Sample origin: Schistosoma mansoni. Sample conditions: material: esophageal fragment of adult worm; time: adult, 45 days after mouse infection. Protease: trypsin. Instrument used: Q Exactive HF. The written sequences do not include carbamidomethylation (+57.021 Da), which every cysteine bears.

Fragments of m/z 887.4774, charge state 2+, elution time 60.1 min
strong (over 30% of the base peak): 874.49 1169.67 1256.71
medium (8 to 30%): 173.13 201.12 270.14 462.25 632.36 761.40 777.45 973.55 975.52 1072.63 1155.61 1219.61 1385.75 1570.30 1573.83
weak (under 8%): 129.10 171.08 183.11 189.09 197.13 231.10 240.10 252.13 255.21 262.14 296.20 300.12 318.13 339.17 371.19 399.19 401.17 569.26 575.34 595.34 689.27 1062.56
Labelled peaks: 262.14 y2; 462.25 y4; 575.34 y5; 632.36 y6; 761.40 y7; 874.49 y8; 973.55 y9; 1072.63 y10; 1169.67 y11; 1256.71 y12; 1385.75 y13; 1573.83 y15; 201.12 b2; 129.10 y1-H2O; 183.11 b2-H2O; 270.14 b3-H2O; 371.19 b4-H2O; 173.13 a2; 171.08 int TS-H2O; 189.09 int TS; 197.13 int PV; 231.10 int TE; 296.20 int PVV; 300.12 int STE-H2O; 318.13 int STE; 595.34 int PVVLEG
Best match: VTSTESPVVLEGLSIDK
Posterior probability: 0.99
Next best: none found
Elemental formula: C77H132N18O29 | Matched intensity: 78% | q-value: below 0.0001 | Measured neutral mass: 1772.940 Da